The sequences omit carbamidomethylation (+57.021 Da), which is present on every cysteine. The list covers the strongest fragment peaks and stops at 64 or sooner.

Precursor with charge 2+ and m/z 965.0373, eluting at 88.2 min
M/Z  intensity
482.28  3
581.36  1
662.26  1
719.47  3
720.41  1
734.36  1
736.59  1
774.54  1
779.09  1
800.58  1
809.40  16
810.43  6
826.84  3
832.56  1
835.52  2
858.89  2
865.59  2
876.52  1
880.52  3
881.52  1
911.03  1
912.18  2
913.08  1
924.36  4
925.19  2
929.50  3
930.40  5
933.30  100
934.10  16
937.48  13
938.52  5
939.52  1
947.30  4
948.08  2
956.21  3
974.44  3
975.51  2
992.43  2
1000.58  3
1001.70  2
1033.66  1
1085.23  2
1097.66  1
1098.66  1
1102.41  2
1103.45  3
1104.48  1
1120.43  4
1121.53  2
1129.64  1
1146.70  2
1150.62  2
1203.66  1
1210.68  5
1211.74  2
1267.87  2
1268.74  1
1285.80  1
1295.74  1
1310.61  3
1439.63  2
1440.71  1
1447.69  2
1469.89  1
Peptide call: NVM[Oxidation]VALREPALGPTFGIK
Estimated confidence: 90%
Mods: oxidation on M3
Molecular formula: C87H145N23O24S
Theoretical neutral mass: 1928.0554 Da
Precursor error: +2.4 ppm
Matched intensity: 7%
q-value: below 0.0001
Source protein: Formate--tetrahydrofolate ligase (fhs, A6QHR5)
Protein's organism: Staphylococcus aureus
Residues whose order the peaks leave open: N1-E8, P9-L11, G12-K18
Matched peaks:
1210.68,b11
719.47,y7
929.50,b8
956.21,parent-H2O++
1000.58,y10
1211.74,b11 iso1
720.41,y7 iso1

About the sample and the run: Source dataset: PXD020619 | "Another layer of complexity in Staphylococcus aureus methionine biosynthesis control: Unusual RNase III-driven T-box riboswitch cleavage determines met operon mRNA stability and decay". The sample originates from Staphylococcus aureus subsp. aureus str. Newman. Conditions of this sample: strain: Newman; material: cells; medium: chemically defined medium without methionine; treatment: methionine addition after methionine deprivation; dose: 10 mM methionine; time: 240 min after methionine addition; method: Orbitrap Elite, label-free. Proteins were proteolysed with trypsin. The method of fragmentation was CID. MS2 resolution: low (0.5 m/z tolerance).